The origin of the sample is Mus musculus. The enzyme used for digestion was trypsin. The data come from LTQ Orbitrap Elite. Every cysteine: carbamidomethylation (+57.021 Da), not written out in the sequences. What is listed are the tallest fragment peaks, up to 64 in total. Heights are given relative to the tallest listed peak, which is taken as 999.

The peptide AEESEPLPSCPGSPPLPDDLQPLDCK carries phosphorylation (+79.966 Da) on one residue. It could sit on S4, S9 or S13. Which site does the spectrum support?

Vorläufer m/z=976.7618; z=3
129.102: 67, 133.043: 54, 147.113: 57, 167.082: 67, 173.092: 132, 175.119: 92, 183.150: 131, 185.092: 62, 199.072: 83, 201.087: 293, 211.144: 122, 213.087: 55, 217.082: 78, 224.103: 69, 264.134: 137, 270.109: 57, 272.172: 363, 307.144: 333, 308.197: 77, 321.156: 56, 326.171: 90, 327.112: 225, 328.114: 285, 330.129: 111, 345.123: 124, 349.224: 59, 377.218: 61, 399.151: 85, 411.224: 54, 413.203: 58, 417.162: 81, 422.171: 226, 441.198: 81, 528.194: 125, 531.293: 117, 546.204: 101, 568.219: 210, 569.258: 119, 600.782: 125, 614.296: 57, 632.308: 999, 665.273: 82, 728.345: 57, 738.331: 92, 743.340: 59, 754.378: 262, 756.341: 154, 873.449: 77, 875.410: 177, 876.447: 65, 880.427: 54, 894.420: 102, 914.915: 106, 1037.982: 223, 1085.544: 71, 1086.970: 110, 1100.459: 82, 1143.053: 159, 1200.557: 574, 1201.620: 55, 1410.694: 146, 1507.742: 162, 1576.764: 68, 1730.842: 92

Modified at S13: AEESEPLPSCPGS[Phospho]PPLPDDLQPLDCK. With the modification on S13 there is a fit to y_16(2+) at 914.915 and b_10 at 1100.459; with it on S9 there is not. S13 accounts for b_7 at 756.341, y_16(2+) at 914.915 and y_19(2+) at 1086.970, which S4 cannot do.

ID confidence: confident, 99%
Labelled peaks:
129.102: y_1-H2O
133.043: imm. C(cam)
147.113: y_1
167.082: internal-PS-H2O
173.092: a_2
183.150: internal-PL-CO
185.092: internal-PS
199.072: internal-ES-H2O
201.087: b_2
211.144: internal-PL
213.087: internal-PD
217.082: internal-ES
307.144: y_2
308.197: internal-PLP
326.171: internal-LPD
327.112: internal-PSC-H2O
328.114: internal-PDD
330.129: b_3
345.123: internal-PSC
399.151: b_4-H2O
417.162: b_4
422.171: y_3
441.198: internal-LPDD
528.194: b_5-H2O
546.204: b_5
569.258: internal-PDDLQ
600.782: y_10(2+)
614.296: y_5-H2O
632.308: y_5
728.345: a_7
738.331: b_7-H2O
743.340: y_6-NH3
754.378: y_13(2+)
756.341: b_7
873.449: y_7
914.915: y_16(2+)
1037.982: y_19-H3PO4(2+)
1086.970: y_19(2+)
1100.459: b_10
1143.053: y_21-H3PO4(2+)
1200.557: y_10
1410.694: y_12
1507.742: y_13
1576.764: y_14-H3PO4
1730.842: y_16-H3PO4